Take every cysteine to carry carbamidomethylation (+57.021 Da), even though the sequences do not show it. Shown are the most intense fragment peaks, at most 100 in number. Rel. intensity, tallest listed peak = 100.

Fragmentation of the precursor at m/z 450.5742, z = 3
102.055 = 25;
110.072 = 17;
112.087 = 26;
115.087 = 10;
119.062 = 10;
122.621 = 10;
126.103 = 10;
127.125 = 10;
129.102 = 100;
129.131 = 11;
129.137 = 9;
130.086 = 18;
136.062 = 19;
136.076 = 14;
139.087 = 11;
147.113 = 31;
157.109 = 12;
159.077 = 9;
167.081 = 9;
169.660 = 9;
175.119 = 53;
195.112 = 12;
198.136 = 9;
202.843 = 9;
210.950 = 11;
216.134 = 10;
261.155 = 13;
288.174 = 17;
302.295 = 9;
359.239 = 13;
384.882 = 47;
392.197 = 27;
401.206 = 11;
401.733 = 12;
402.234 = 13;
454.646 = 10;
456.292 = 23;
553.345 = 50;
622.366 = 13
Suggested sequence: not identified
Measured neutral mass: 1348.701 Da

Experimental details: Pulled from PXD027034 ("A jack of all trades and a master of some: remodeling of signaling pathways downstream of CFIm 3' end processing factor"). Species: Homo sapiens. Sample details: material: cultured cells (cell line). The instrument in this experiment was Q Exactive HF.